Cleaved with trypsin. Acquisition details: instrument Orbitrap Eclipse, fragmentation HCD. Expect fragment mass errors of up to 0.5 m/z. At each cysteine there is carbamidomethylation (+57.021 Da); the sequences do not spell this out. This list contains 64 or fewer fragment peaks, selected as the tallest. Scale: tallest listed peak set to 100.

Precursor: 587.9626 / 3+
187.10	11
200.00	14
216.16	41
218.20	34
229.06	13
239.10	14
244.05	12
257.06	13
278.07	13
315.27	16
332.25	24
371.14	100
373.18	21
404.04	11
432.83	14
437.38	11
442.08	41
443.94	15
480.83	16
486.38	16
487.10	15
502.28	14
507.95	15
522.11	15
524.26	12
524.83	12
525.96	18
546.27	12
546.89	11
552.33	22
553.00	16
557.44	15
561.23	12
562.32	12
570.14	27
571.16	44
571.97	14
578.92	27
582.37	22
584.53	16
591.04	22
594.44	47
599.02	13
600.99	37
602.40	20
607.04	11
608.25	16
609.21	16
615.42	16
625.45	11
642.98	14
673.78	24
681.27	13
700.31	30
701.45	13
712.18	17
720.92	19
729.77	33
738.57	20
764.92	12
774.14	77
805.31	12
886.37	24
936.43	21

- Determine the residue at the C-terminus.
  Lysine (K).

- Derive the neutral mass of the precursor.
  The expression (m/z − 1.00728) × 3 evaluates to 1760.866 Da.

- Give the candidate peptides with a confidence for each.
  {"SQAEMTDLSVAQKPEK": "99%"}

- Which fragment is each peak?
  b2 216.16
y3 373.18
y8²⁺ 443.94
y11²⁺ 608.25
y12²⁺ 673.78
y6 700.31
y6 M+1 701.45
y13²⁺ 738.57
y14²⁺ 774.14
y8 886.37

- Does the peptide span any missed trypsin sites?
  None.

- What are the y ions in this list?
  y3, y6, y8, y11, y12, y13 and y14.

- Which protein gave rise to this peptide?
  Isoform 2 of Zinc finger CCCH domain-containing protein 14 (Zc3h14, Q8BJ05-2), residues 425 to 440 (not unique: other genes encoding it, 3).